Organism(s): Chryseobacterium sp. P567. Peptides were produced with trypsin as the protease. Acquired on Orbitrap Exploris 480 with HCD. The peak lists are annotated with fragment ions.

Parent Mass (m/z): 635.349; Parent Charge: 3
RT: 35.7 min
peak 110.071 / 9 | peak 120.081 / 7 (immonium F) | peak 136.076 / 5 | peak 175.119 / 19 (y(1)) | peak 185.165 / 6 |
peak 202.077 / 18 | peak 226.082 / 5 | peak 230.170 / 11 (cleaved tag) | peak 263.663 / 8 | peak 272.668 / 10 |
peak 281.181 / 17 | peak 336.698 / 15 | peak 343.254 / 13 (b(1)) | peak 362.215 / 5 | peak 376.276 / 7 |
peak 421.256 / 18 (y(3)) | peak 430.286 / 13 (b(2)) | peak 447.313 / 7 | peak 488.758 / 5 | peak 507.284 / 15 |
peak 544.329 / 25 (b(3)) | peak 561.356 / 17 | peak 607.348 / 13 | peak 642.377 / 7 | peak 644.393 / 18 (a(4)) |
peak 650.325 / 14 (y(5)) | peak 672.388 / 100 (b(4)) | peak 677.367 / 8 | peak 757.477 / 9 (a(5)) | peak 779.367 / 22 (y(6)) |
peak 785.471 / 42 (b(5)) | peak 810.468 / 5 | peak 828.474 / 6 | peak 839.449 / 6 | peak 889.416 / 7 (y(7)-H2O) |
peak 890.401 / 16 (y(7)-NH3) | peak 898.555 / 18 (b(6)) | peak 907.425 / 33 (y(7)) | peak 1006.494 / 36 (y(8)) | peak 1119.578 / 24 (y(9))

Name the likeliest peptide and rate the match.
(tmt)-LSNQILVQENDFVR (prob. 0.90)

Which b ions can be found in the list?
b1, b2, b3, b4, b5 and b6.

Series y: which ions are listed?
y1, y3, y5, y6, y7, y8 and y9.

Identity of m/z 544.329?
The ion b(3) gives the peak at m/z 544.329; it corresponds to the first 3 residues (LSN), charge 1+.

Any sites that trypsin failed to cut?
None were missed.